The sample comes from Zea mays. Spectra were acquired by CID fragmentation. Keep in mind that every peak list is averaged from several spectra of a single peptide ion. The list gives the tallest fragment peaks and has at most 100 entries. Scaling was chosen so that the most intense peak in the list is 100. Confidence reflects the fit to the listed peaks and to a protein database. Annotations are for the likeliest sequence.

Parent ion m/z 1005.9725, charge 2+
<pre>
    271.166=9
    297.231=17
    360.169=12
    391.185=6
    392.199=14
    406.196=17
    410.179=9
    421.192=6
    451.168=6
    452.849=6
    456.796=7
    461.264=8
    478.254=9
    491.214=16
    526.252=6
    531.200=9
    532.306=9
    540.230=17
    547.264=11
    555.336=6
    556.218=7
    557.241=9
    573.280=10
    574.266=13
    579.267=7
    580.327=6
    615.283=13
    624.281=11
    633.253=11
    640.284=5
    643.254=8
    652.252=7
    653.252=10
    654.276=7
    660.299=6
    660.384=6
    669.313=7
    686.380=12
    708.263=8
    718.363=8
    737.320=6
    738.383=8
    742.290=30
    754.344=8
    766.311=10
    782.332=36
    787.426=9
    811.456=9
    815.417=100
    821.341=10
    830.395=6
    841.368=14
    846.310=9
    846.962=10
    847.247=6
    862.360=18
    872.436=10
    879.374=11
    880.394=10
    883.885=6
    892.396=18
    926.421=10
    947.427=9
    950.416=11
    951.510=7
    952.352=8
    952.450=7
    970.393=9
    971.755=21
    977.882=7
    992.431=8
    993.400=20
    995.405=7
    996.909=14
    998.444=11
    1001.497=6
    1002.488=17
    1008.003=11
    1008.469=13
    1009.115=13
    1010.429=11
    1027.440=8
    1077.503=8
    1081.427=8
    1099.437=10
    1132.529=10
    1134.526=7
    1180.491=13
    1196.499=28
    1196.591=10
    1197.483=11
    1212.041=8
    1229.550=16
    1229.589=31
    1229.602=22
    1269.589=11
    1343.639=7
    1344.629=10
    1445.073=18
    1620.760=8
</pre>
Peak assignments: y4 at 461.264; y5 +A at 532.306; y7 +GE at 718.363; y8 +P at 815.417; y9 +W at 1001.497; y10 +M at 1132.529; y11 +P at 1229.602; y11++ at 615.283; y12 +N at 1343.639; y14 +YN at 1620.760; y15++ +Y at 892.396; b3 +VQY at 391.185; b6 +YNN at 782.332; b7 +P at 879.374; b8 +M at 1010.429; b9 +W at 1196.499; y15-NH3++ at 883.885; y16-H2O++ at 947.427; b7-NH3 at 862.360; b8-H2O at 992.431; b8-NH3 at 993.400; a6 at 754.344; b9 13C at 1197.483; y12 13C at 1344.629
Best candidate: VQYYNNPMWPGEANSLK
Estimated confidence: 0.99
Mods: none | Molecular formula: C91H131N23O27S | Residues the ladder does not order: V1-Q2, Y4-N5, G11-E12, N14-K17